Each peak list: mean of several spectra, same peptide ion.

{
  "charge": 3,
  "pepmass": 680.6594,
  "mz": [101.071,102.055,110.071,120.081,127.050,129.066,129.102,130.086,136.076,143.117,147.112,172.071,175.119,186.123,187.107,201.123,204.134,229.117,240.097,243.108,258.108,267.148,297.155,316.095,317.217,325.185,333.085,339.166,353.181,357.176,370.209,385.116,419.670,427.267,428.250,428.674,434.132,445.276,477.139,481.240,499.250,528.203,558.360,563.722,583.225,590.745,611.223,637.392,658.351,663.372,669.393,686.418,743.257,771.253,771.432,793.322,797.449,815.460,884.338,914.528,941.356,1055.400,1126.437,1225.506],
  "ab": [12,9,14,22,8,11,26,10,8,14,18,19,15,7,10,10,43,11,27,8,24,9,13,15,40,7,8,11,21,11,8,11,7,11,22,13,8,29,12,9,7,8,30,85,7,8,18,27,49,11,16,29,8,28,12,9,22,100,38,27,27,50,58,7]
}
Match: C[Pyro-carbamidomethyl]ATSAHC[Carbamidomethyl]IGNAVEQIQLGK [very high, 99%]
Modified residues: cyclised carbamidomethylation on C1 and carbamidomethylation on C7
Calculated mass: 2038.9564 Da
Source protein: 3-oxoacyl-[acyl-carrier-protein] synthase 1 (fabB, P0A953)
Position in protein: 163-181
Annotation: {"y7": 815.460, "b11++": 563.722, "b11": 1126.437, "b10": 1055.400, "y2": 204.134, "y3": 317.217, "b8": 884.338, "y5": 558.360, "y4": 445.276, "y6": 686.418, "b7": 771.253, "y8": 914.528, "b9": 941.356, "internal EQ-H2O": 240.097, "y1-H2O": 129.102, "internal EQ": 258.108, "y4-NH3": 428.250, "y7-H2O": 797.449, "internal GN": 172.071, "b6": 611.223, "y1": 147.112, "y6-NH3": 669.393, "b3": 316.095, "immonium H": 110.071, "immonium Q": 101.071, "y4-H2O": 427.267, "internal VE": 229.117, "internal VEQ": 357.176, "b4-H2O": 385.116, "internal VEQ-H2O": 339.166, "internal VE-CO": 201.123, "y1-NH3": 130.086, "y2-NH3": 187.107, "immonium E": 102.055, "internal QIQ": 370.209, "b10++": 528.203, "a7": 743.257, "internal GNA": 243.108, "internal EQIQ": 499.250, "b12": 1225.506, "y2-H2O": 186.123, "a6": 583.225}

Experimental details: Source species: Escherichia coli. The fragmentation method was HCD.